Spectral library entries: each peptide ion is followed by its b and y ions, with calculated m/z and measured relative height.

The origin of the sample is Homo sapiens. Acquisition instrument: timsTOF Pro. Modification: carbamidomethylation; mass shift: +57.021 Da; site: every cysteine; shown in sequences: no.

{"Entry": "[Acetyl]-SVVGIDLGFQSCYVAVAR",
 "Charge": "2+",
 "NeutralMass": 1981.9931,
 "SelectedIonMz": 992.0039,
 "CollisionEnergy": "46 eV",
 "mzs": [515.330,385.208,783.425,1053.515,498.292,925.456,246.156,613.319,328.187,345.224,416.262,726.403,1200.583],
 "intensities": [1.000,0.931,0.621,0.598,0.586,0.563,0.552,0.529,0.460,0.322,0.322,0.322,0.264],
 "ion": ["y5","b4","b8","y9","b5","y8","y2","b6","b3","y3","y4","b7","y10"]}

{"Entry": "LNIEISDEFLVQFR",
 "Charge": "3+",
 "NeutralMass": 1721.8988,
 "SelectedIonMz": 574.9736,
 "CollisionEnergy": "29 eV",
 "mzs": [322.187,549.314,228.134,662.398,470.261,1140.568,450.246,1174.599],
 "intensities": [1.000,0.690,0.676,0.648,0.605,0.535,0.507,0.141],
 "ion": ["y2","y4","b2","y5","b4","y9","y3","b10"]}

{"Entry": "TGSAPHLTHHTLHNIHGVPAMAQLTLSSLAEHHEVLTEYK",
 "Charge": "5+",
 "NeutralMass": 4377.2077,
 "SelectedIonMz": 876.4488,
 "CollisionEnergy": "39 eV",
 "mzs": [928.973,778.391,955.990,1105.555,878.449,877.945,1018.520,310.176,578.293,1205.103,627.323,734.875,821.907,1155.579,1234.628,985.515,752.874,809.416,765.389,1141.074],
 "intensities": [1.000,0.791,0.725,0.714,0.659,0.593,0.583,0.527,0.527,0.494,0.428,0.374,0.352,0.275,0.275,0.231,0.143,0.121,0.110,0.110],
 "ion": ["y16^2+","y13^2+","b18^2+","b21^2+","y15^2+","b16^2+","y8","y2","y9^2+","b23^2+","b12^2+","y12^2+","y14^2+","y9","y22^2+","y17^2+","b14^2+","b15^2+","b8","b22^2+"]}

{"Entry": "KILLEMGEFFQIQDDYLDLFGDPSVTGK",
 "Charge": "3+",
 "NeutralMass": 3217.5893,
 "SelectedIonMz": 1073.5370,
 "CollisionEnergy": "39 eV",
 "mzs": [588.335,760.384,907.452,885.415,725.394,785.459,985.982,404.250,703.362,1258.625,914.502,604.823,1316.138,597.397,1100.038,1336.697,568.285,1208.638,668.852,1230.114,941.957,1005.986,706.359,1135.563,1156.580,1311.607,305.182,1079.521,904.450,1457.715,355.270,789.423,846.937,1153.055,454.230,491.282,1248.647,1508.238,510.772,728.438,821.386,468.354,1020.536,1061.570,1449.781,1042.524],
 "intensities": [1.000,0.871,0.645,0.621,0.573,0.557,0.524,0.516,0.516,0.500,0.476,0.460,0.444,0.427,0.419,0.419,0.355,0.355,0.339,0.339,0.331,0.331,0.314,0.306,0.290,0.266,0.242,0.242,0.226,0.226,0.218,0.218,0.210,0.210,0.202,0.194,0.194,0.194,0.177,0.169,0.169,0.097,0.097,0.097,0.089,0.081],
 "ion": ["y6","y8","y9","y16^2+","b12^2+","b7","b16^2+","y4","y7","b21^2+","b8","b10^2+","b22^2+","b5","b18^2+","b11","y11^2+","b10","b11^2+","b20^2+","y17^2+","y18^2+","y13^2+","y11","b19^2+","y23^2+","y3","y19^2+","b15^2+","b25^2+","b3","b13^2+","b14^2+","y20^2+","y9^2+","y5","y12","b26^2+","y10^2+","b6","y15^2+","b4","y10","b9","b12","b17^2+"]}

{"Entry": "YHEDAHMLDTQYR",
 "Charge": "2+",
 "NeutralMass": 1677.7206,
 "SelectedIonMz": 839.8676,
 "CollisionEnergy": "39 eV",
 "mzs": [430.172,616.236,567.289,1378.606,301.130,753.295,795.400,338.182,682.315,1063.499,1134.536,1249.563,545.199,926.440,997.420,884.336,466.241],
 "intensities": [1.000,0.483,0.393,0.379,0.365,0.352,0.331,0.303,0.241,0.214,0.166,0.166,0.159,0.152,0.145,0.083,0.069],
 "ion": ["b3","b5","y4","y11","b2","b6","y6","y2","y5","y8","y9","y10","b4","y7","b8","b7","y3"]}

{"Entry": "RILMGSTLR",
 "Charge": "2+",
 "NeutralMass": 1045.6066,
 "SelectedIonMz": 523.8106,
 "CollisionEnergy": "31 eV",
 "mzs": [270.192,288.203,571.338,514.317,872.502,759.418,664.345,777.429,658.370,890.513,533.304],
 "intensities": [1.000,0.906,0.835,0.741,0.694,0.588,0.529,0.529,0.506,0.271,0.129],
 "ion": ["b2","y2","b5","b4","b8","b7","y6","y7","b6","y8","y5"]}

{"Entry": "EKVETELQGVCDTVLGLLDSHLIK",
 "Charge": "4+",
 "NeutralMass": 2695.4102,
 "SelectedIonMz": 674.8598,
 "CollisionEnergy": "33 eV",
 "mzs": [716.346,498.298,938.567,712.399,587.304,604.374,358.677,554.840,479.248,1113.579,995.588,870.472,745.346,507.759,597.372,469.787,654.898,792.427,712.411,486.256,1014.510,934.501,957.489,413.245,357.213,510.340,825.483,829.430,991.043,373.281,1388.636,841.961,1108.672],
 "intensities": [1.000,0.860,0.581,0.514,0.508,0.475,0.469,0.458,0.408,0.357,0.346,0.341,0.335,0.324,0.302,0.285,0.285,0.285,0.274,0.268,0.262,0.257,0.257,0.251,0.235,0.224,0.224,0.145,0.117,0.061,0.061,0.056,0.056],
 "ion": ["b6","y9^2+","y8","y6","b5","y11^2+","b6^2+","y10^2+","b8^2+","b10","y9","y16^2+","b13^2+","b9^2+","y5","y8^2+","y12^2+","y14^2+","y13^2+","b4","b9","y17^2+","b8","y7^2+","b3","y4","y7","b7","y18^2+","y3","b12","y15^2+","y10"]}

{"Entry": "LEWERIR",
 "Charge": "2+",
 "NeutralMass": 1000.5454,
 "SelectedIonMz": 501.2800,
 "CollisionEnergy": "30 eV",
 "mzs": [759.426,288.203,243.134,444.304,558.256,827.441,429.213,573.347],
 "intensities": [1.000,0.522,0.511,0.478,0.478,0.444,0.333,0.289],
 "ion": ["y5","y2","b2","y3","b4","b6","b3","y4"]}

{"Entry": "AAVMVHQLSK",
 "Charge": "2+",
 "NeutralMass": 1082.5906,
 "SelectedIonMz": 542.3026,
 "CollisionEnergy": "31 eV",
 "mzs": [612.346,711.415,842.455,941.524,609.318,475.287,347.229,472.259,234.145,242.150,373.190,737.376,850.460,937.492,1012.561],
 "intensities": [1.000,0.649,0.485,0.425,0.396,0.384,0.310,0.280,0.261,0.250,0.243,0.168,0.131,0.082,0.037],
 "ion": ["y5","y6","y7","y8","b6","y4","y3","b5","y2","b3","b4","b7","b8","b9","y9"]}

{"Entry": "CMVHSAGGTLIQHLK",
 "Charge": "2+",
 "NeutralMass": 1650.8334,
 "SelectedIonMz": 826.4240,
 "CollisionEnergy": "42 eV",
 "mzs": [391.147,1037.610,1360.770,292.078,686.275,528.206,1124.642,397.256,638.398,615.238,525.314,743.296,966.573,800.318,1392.651,901.365,1261.701],
 "intensities": [1.000,0.500,0.474,0.431,0.414,0.396,0.396,0.345,0.345,0.336,0.310,0.293,0.198,0.112,0.103,0.095,0.086],
 "ion": ["b3","y10","y13","b2","b6","b4","y11","y3","y5","b5","y4","b7","y9","b8","b13","b9","y12"]}

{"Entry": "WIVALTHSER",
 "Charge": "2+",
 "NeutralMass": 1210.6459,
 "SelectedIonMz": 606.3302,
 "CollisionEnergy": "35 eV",
 "mzs": [912.490,813.421,629.300,528.253,304.162,399.239,742.384,1025.574,391.194,583.360,300.171,470.276],
 "intensities": [1.000,0.865,0.526,0.500,0.495,0.495,0.422,0.276,0.250,0.245,0.167,0.115],
 "ion": ["y8","y7","y5","y4","y2","b3","y6","y9","y3","b5","b2","b4"]}

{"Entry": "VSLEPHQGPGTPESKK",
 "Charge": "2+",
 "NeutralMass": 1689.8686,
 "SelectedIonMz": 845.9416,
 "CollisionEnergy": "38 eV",
 "mzs": [429.234,791.405,1391.691,848.426,1262.649,1329.643,843.457,1200.601,362.240],
 "intensities": [1.000,0.875,0.857,0.821,0.607,0.428,0.375,0.196,0.179],
 "ion": ["b4","b7","y13","b8","y12","b13","y8","b12","y3"]}